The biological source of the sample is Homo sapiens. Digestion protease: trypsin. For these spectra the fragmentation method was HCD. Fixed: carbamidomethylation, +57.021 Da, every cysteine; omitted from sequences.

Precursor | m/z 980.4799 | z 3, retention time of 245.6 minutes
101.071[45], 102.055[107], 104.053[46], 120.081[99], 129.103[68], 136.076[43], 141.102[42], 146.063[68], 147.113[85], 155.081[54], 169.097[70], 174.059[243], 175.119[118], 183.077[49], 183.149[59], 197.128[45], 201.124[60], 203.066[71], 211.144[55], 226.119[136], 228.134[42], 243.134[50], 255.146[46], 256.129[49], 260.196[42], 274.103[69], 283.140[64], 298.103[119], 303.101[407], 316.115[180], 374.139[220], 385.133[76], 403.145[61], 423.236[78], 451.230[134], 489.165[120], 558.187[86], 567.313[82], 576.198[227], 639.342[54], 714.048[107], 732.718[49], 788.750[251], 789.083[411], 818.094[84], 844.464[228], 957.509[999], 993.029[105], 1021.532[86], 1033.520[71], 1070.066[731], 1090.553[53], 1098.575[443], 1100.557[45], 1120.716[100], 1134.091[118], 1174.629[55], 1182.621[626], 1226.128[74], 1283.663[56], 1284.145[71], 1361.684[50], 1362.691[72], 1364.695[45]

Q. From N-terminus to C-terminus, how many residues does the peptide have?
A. Number of residues: 29.

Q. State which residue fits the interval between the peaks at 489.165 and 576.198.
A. That is a gap of 87.033, so it matches serine (S) (residue mass 87.032).

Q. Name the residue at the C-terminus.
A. Arginine [R].

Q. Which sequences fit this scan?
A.
1. (+42.01)-MEADSPAGPGAPEPLAEGAAAEFSSLLRR (0.99)

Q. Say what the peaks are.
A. 102.055 -> immonium E; 104.053 -> immonium M; 120.081 -> immonium F; 141.102 -> internal PA-CO; 146.063 -> a1; 155.081 -> internal GP; 169.097 -> internal PA; 174.059 -> b1; 175.119 -> y1; 183.149 -> internal PL-CO; 201.124 -> internal SL; 203.066 -> internal DS; 211.144 -> internal PL; 226.119 -> internal PAG; 256.129 -> internal SPA; 274.103 -> internal ADS; 283.140 -> internal AGPG; 298.103 -> internal EAD-H2O; 303.101 -> b2; 316.115 -> internal EAD; 374.139 -> b3; 403.145 -> internal EADS; 451.230 -> internal PAGPGA; 489.165 -> b4; 558.187 -> b5-H2O; 576.198 -> b5; 844.464 -> y16(2+); 957.509 -> y18(2+); 993.029 -> y19(2+); 1021.532 -> y20(2+); 1070.066 -> y21(2+); 1098.575 -> y22(2+); 1134.091 -> y23(2+); 1182.621 -> y24(2+); 1226.128 -> y25(2+)

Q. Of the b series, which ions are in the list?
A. b1, b2, b3, b4 and b5.

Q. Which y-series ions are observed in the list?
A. y1, y16, y18, y19, y20, y21, y22, y23, y24 and y25.